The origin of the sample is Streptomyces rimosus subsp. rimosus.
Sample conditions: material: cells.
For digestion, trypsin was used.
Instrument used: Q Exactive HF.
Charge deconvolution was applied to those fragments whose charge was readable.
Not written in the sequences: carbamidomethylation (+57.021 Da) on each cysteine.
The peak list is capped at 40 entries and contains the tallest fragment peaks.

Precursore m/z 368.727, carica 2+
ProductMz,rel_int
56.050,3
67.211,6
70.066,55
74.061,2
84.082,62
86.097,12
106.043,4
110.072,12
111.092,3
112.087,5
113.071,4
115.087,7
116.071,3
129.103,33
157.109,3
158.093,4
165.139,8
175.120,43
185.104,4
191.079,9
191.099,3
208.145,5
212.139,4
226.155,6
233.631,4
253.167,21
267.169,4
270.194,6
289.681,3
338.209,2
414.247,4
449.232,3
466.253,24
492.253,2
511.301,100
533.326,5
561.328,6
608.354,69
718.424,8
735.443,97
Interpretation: KPPAAPR (probable, 90%)
Mods: none
Formula: C33H57N11O8
Calculated mass: 735.4392 Da
Share of listed intensity explained: 54%
Bonds covered: 4 of 6
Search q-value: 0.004
Protein's organism: Streptomyces rimosus
Marked peaks: 511.301: y5; 608.354: y6; 84.082: Imm-K-NH3; 70.066: Imm-P; 175.120: y1; 226.155: b2; 208.145: b2-H2O; 112.087: Imm-R-NH3; 158.093: y1-NH3; 414.247: y4; 157.109: y1-H2O